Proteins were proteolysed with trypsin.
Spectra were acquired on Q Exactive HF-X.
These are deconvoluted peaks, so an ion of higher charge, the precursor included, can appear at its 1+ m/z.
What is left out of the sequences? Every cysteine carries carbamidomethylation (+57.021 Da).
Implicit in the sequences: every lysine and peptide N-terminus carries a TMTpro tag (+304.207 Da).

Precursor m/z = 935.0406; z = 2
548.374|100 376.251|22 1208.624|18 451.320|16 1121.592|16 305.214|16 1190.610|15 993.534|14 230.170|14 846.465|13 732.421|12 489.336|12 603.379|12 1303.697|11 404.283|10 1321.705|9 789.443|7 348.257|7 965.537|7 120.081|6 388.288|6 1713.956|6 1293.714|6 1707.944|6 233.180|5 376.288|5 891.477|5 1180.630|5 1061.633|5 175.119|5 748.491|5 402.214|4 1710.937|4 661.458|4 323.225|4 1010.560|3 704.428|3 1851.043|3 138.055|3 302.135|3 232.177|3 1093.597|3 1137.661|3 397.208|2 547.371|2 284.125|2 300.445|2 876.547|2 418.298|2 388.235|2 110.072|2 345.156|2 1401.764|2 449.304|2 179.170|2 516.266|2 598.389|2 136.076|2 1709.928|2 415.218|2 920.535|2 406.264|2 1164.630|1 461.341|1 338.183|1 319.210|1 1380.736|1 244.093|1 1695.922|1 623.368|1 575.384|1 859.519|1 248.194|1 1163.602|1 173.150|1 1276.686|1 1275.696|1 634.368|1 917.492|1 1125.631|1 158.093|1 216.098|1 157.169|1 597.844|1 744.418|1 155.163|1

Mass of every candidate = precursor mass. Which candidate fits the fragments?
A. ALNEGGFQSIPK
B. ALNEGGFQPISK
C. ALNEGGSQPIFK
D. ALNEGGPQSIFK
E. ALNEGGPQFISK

Answer: A

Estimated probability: 99%
Ions assigned:
120.08 → F immonium
216.10 → internal QS
244.09 → internal NE
305.21 → whole tag
348.26 → a1
376.25 → b1
451.32 → y1
461.34 → a2
489.34 → b2
548.37 → y2
575.38 → a3
603.38 → b3
661.46 → y3
704.43 → a4
732.42 → b4
748.49 → y4
789.44 → b5
846.47 → b6
859.52 → y5-NH3
876.55 → y5
965.54 → a7
993.53 → b7
1093.60 → a8
1121.59 → b8
1137.66 → y8
1180.63 → a9
1190.61 → b9-H2O
1208.62 → b9
1293.71 → a10
1303.70 → b10-H2O
1321.71 → b10
1380.74 → y10